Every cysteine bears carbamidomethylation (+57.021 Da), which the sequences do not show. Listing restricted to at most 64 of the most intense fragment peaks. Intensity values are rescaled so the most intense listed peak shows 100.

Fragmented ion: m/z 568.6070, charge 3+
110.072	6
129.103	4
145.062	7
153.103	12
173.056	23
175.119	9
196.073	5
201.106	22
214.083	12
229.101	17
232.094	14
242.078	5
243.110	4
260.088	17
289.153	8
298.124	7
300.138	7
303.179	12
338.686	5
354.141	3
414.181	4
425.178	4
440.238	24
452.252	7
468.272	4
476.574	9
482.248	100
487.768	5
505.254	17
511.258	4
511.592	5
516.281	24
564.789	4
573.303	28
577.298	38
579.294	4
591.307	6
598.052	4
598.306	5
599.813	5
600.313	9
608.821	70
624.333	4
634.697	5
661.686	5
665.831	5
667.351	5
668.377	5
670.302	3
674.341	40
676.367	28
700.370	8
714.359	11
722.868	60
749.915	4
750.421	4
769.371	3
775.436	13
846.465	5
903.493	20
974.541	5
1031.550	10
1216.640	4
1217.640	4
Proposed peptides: {"DGSPMANGAGAVVHHQR": "99%"}
Mods: none
Formula: C69H110N26O23S
Calculated mass: 1702.7958 Da
Error: +2.0 ppm
Intensity explained: 82%
Backbone bonds with an ion: 15 of 16
From protein: Epsin-3 (EPN3, Q9H201)
Position in protein: 262-278
Organism: Homo sapiens
Neutral mass: 1702.799 Da
Stretches of unproven order: D1-G2
Peaks accounted for:
110.072	6 = immonium H
129.103	4 = unknown
145.062	7 = a2+
153.103	12 = unknown
173.056	23 = b2+
175.119	9 = y1+
196.073	5 = unknown
201.106	22 = int PM-CO
214.083	12 = unknown
229.101	17 = int PM
232.094	14 = a3+
242.078	5 = b3-H2O+
243.110	4 = int ANG
260.088	17 = b3+
289.153	8 = y4++
298.124	7 = unknown
300.138	7 = int PMA
303.179	12 = y2+
338.686	5 = y5++
354.141	3 = unknown
414.181	4 = int PMAN
425.178	4 = unknown
440.238	24 = y3+
452.252	7 = y8++
468.272	4 = unknown
476.574	9 = unknown
482.248	100 = y14+++
487.768	5 = y9++
505.254	17 = unknown
511.258	4 = y15+++
511.592	5 = y15+++ M+1
516.281	24 = y10++
564.789	4 = y11-NH3++
573.303	28 = y11++
577.298	38 = y4+
579.294	4 = unknown
591.307	6 = unknown
598.052	4 = unknown
598.306	5 = unknown
599.813	5 = unknown
600.313	9 = y12-NH3++
608.821	70 = y12++
624.333	4 = unknown
634.697	5 = unknown
661.686	5 = unknown
665.831	5 = y13-NH3++
667.351	5 = unknown
668.377	5 = unknown
670.302	3 = unknown
674.341	40 = y13++
676.367	28 = y5+
700.370	8 = unknown
714.359	11 = y14-NH3++
722.868	60 = y14++
749.915	4 = unknown
750.421	4 = unknown
769.371	3 = unknown
775.436	13 = y6+
846.465	5 = y7+
903.493	20 = y8+
974.541	5 = y9+
1031.550	10 = y10+
1216.640	4 = y12+
1217.640	4 = y12+ M+1

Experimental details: The material is from Homo sapiens. Fragmented by HCD.